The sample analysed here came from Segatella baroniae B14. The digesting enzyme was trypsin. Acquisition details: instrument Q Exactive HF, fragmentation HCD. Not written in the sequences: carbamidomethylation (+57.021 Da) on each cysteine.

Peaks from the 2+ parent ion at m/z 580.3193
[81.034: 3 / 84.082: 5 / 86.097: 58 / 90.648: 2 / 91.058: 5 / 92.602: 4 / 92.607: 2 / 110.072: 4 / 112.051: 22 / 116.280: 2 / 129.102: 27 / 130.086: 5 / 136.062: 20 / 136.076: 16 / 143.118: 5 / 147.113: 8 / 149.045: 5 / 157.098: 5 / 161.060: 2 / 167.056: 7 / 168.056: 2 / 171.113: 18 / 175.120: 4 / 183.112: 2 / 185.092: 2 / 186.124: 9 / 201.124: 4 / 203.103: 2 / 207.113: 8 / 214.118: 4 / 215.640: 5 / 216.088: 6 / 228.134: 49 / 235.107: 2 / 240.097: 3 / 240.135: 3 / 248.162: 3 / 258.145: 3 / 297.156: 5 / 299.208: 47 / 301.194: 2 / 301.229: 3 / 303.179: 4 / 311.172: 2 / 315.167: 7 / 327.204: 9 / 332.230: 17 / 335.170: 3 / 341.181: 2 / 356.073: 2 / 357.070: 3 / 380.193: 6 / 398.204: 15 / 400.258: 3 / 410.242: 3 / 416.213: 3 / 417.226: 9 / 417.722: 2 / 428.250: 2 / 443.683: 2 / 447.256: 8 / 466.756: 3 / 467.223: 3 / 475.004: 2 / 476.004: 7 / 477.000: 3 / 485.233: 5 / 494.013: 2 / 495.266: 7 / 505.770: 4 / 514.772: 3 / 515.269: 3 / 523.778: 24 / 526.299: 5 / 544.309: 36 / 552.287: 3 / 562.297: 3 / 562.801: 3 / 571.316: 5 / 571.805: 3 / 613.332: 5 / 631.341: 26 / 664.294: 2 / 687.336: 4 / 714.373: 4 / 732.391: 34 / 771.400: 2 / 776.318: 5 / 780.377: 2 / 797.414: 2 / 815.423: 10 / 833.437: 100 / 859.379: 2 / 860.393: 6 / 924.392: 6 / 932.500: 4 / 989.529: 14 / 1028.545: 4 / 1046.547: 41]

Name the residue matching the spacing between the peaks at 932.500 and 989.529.
A difference of 57.029 is observed; it matches glycine (G), residue mass 57.021.

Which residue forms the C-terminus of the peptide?
It is lysine (K).

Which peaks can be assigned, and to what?
y1 +K at 147.113, y3 +GK at 332.230, y4 +D at 447.256, y5 +P at 544.309, y6 +S at 631.341, y7 +T at 732.391, y8 +T at 833.437, y8++ at 417.226, y9 +V at 932.500, y9++ at 466.756, y10 +G at 989.529, y10++ at 495.266, y11 +G at 1046.547, y11++ at 523.778, b2 +IG at 171.113, b3 +G at 228.134, b4 +V at 327.204, b5 +T at 428.250, y1-H2O at 129.102, y1-NH3 at 130.086, y5-H2O at 526.299, y6-H2O at 613.332, y7-H2O at 714.373, y8-H2O at 815.423, y11-H2O at 1028.545, y11-H2O++ at 514.772, y11-NH3++ at 515.269, b5-H2O at 410.242, a2 at 143.118, a4 at 299.208, a5 at 400.258, precursor-H2O++ at 571.316, precursor-NH3++ at 571.805, int(GV) at 157.098, int(VT-H2O) at 183.112, int(SP) at 185.092, int(GK) at 186.124, int(VT) at 201.124, int(TT) at 203.103, int(GGV) at 214.118, int(GVT-H2O) at 240.135, int(GVT) at 258.145, int(GGVT) at 315.167, int(PDGK) at 398.204, Imm-K-NH3 at 84.082, Imm-L/I at 86.097

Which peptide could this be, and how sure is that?
1. IGGVTTSPDGKK (secure)